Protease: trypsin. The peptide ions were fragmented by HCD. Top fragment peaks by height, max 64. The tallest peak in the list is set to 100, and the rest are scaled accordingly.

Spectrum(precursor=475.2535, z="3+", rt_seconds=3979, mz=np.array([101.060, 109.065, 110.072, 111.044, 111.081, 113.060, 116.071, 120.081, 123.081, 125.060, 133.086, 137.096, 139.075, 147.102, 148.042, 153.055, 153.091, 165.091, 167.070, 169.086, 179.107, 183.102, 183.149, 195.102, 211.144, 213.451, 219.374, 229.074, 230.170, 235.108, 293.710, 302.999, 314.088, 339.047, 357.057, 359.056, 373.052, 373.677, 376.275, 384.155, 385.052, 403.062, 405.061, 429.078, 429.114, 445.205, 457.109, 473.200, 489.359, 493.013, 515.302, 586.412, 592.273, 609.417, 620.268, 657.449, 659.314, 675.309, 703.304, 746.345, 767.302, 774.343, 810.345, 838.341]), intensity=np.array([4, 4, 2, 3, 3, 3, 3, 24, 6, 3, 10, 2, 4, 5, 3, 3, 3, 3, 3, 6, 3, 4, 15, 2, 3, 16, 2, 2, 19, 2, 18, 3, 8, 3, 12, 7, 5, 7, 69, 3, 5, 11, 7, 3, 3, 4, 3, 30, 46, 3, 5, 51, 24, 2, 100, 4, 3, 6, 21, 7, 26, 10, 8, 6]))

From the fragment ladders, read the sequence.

The uncharged mass of the precursor at m/z 475.2535 (3+) is 1422.739 Da.

In the y series, reading runs from the C-terminus and begins at water plus a proton (19.018):
y1 376.275: +357.257 = K(+229.16)
y2 489.359: +113.084 = L/I
y3 586.412: +97.053 = P
y4 657.449: +71.037 = A
Beyond the last y ion, up to the whole peptide (MH+): 766.30 = a gap that this step does not resolve

b series, read from the N-terminus, starting from a proton (1.007):
b1 473.200: +472.193 = Y(+79.97) with the terminal +229.16
b2 620.268: +147.068 = F
b3 767.302: +147.034 = M(+15.99)
b4 838.341: +71.039 = A
Gap between the last b ion and the whole peptide (MH+, less water): 567.39 = a gap that this step does not resolve

The sequence assigned to this spectrum is (tmt)-Y(ph)FM(ox)APLK(tmt), and its computed mass is 1422.739 Da. These steps cannot tell L from I.

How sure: 0.99
Assignments: 376.275 -> y1, 489.359 -> y2, 586.412 -> y3, 293.710 -> y3++, 657.449 -> y4, 473.200 -> b1, 620.268 -> b2, 767.302 -> b3, 838.341 -> b4, 703.304 -> b3-CH4SO, 774.343 -> b4-CH4SO, 445.205 -> a1, 592.273 -> a2, 810.345 -> a4, 183.149 -> internal PL-CO, 211.144 -> internal PL, 120.081 -> immonium F, 230.170 -> cleaved tag